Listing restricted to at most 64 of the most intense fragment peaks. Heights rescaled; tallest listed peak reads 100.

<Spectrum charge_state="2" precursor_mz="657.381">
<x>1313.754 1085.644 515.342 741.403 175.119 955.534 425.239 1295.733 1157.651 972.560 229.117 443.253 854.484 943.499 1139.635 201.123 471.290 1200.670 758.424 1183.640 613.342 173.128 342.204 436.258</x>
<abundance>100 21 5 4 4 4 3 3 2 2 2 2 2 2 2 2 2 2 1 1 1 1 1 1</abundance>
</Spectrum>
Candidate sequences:
- IDITIQDALRR - 99%
Bonds covered: 7 of 10 | Observed mass: 1312.747 Da
Assignments: {"175.119": "y1", "201.123": "a2", "229.117": "b2", "342.204": "b3", "425.239": "b4-H2O", "436.258": "y7++", "443.253": "b4", "515.342": "y4", "613.342": "y5-NH3", "741.403": "y6-NH3", "758.424": "y6", "854.484": "y7-NH3", "955.534": "y8-NH3", "972.560": "y8", "1085.644": "y9", "1139.635": "b10", "1183.640": "y10-NH3", "1200.670": "y10", "1313.754": "parent"}

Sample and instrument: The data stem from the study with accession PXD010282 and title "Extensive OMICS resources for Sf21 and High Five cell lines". Organisms in this study: Spodoptera frugiperda and Trichoplusia ni. Sample details: strain: High Five; material: cells; extract: tryptic peptides, high pH reversed-phase prefractionated; method: MaxQuant Andromeda peak list, HCD FTMS. The digestion used trypsin. Multiply charged fragments may be listed at their singly charged m/z, since the data were charge-deconvoluted.